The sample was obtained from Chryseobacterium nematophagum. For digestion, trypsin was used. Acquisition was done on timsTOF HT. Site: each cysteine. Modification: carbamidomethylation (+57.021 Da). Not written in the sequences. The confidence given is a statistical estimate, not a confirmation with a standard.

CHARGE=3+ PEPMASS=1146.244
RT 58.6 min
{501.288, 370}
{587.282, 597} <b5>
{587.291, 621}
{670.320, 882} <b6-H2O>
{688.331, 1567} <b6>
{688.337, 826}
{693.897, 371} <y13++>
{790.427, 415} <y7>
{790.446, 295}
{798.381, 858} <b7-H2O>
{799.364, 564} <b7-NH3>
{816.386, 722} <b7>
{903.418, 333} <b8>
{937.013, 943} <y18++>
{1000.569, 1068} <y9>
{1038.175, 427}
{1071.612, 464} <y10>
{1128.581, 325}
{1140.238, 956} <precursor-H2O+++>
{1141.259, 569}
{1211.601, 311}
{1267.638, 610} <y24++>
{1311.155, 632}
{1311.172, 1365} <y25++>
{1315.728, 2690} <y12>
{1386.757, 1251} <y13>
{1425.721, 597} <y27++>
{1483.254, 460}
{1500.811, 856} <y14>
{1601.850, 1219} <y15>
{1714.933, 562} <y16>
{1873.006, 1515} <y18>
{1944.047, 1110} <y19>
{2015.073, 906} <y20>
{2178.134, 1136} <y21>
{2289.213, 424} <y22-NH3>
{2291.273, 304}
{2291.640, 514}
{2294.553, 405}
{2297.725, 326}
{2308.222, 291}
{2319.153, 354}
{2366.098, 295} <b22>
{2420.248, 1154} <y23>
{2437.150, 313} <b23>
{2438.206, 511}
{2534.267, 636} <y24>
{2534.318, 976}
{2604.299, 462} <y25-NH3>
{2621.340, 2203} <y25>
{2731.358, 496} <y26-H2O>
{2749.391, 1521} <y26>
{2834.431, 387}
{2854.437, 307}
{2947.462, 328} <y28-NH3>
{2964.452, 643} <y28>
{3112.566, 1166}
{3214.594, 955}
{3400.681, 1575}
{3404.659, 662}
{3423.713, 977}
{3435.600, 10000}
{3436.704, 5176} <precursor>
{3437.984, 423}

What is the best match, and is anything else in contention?
(-17.03)-QLTFNTQSNNQYAAGTLTNAPFAPIALTDKDK
ID confidence: 99%
Other candidates: none

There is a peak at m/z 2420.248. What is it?
That peak, m/z 2420.248, is y23: the last 23 residues (NQYAAGTLTNAPFAPIALTDKDK), charge 1+.

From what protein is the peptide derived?
PorT family protein (D1632_08980, A0A3M7LCG6), residues 107 to 138; it is shared, with other genes numbering 1.